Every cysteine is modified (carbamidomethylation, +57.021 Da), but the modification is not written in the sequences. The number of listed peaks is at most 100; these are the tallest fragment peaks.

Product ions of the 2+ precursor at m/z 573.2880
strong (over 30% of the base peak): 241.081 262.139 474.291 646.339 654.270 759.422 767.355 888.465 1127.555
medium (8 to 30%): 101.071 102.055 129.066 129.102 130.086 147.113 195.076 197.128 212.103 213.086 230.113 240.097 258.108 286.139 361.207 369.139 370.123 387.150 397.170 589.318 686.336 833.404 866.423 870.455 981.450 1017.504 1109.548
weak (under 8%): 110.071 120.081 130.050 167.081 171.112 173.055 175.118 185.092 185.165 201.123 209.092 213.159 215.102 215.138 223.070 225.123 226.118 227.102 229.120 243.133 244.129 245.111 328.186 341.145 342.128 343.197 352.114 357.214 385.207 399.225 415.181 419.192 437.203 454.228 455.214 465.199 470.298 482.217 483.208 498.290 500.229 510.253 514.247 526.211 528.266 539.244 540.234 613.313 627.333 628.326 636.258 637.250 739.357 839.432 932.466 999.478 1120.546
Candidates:
1) QEELGDLVDK, probability 99%
Molecular formula: C48H80N12O20
Error: +0.2 ppm
Share of listed intensity explained: 71%
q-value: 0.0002
Order not shown by the fragments: none
Peaks accounted for: a1 (101.07), imm E (102.06), y1-H2O (129.10), y1-NH3 (130.09), y1 (147.11), int(LG) (171.11), int(GD) (173.06), int(LV-CO) (185.17), int(DL-CO) (201.12), int(LV) (213.16), int(VD) (215.10), int(EL-CO) (215.14), int(EL-H2O) (225.12), int(DL) (229.12), a2 (230.11), b2-H2O (240.10), b2-NH3 (241.08), int(EL) (243.13), y2-H2O (244.13), y2-NH3 (245.11), b2 (258.11), y2 (262.14), int(LGD) (286.14), int(DLV) (328.19), y3-H2O (343.20), y3 (361.21), b3-H2O (369.14), b3-NH3 (370.12), int(GDLV) (385.21), b3 (387.15), int(LGDL) (399.23), int(ELGD) (415.18), y4 (474.29), b4-NH3 (483.21), b4 (500.23), b5-H2O (539.24), b5-NH3 (540.23), y5 (589.32), y6-H2O (628.33), y6 (646.34), b6-H2O (654.27), y7 (759.42), b7-H2O (767.36), b8-H2O (866.42), y8-H2O (870.46), y8 (888.47), b9-H2O (981.45), y9 (1017.50)

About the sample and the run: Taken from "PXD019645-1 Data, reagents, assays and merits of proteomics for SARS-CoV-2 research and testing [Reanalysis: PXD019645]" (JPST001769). The protein sample was treated with trypsin for digestion. Tandem mass spectra were obtained on Orbitrap Fusion Lumos.